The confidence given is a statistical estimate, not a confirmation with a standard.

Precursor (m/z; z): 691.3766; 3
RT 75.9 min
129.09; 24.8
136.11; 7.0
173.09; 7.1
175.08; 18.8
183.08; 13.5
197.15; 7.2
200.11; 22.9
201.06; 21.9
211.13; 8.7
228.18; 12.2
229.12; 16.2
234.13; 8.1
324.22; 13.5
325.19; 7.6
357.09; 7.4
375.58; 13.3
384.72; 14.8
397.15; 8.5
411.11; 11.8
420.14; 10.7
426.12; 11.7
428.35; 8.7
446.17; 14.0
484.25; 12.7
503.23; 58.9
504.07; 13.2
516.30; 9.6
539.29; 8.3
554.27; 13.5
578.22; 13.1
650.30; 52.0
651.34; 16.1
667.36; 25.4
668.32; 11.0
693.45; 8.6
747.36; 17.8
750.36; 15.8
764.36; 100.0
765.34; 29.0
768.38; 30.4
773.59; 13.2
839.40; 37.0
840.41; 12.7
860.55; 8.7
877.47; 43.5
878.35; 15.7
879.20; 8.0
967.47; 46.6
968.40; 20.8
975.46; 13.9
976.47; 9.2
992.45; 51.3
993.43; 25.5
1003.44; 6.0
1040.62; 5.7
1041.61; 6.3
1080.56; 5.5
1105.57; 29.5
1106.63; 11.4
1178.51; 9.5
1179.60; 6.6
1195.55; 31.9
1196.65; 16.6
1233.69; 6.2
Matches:
1. KPVNDITAQLDINFGSLAR 0.99
PTMs: none | Chemical formula: C91H150N26O29 | Calculated monoisotopic mass: 2071.1062 Da | Error: +0.9 ppm | Bond coverage: 12 of 18 | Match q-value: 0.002 | Neutral mass: 2071.108 Da | Order taken from the database: K1-D5, S16-A18
Peak identities:
- y_1, 175.08
- y_2-H2O, 228.18
- y_2-NH3, 229.12
- b_7 2+, 384.72
- b_8 2+, 420.14
- y_4, 446.17
- b_9 2+, 484.25
- y_5, 503.23
- y_5 13C, 504.07
- b_5, 554.27
- y_6, 650.30
- y_6 13C, 651.34
- b_6, 667.36
- b_6 13C, 668.32
- y_7-NH3, 747.36
- b_7-H2O, 750.36
- y_7, 764.36
- y_7 13C, 765.34
- b_7, 768.38
- b_8, 839.40
- b_8 13C, 840.41
- y_8, 877.47
- y_8 13C, 878.35
- b_9, 967.47
- b_9 13C, 968.40
- y_9-NH3, 975.46
- y_9-NH3 13C, 976.47
- y_9, 992.45
- y_9 13C, 993.43
- b_10, 1080.56
- y_10, 1105.57
- y_10 13C, 1106.63
- b_11-NH3, 1178.51
- b_11-NH3 13C, 1179.60
- b_11, 1195.55
- b_11 13C, 1196.65
- y_11, 1233.69

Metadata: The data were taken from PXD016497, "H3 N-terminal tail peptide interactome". The sample derives from Xenopus laevis. Sample conditions: material: egg extract; extract: biotinylated H3.3 N-terminal tail peptide pull-down, streptavidin beads. Peptides were produced with trypsin as the protease. Data were collected with HCD fragmentation on Orbitrap Fusion. MS2 resolution: low (0.5 m/z tolerance).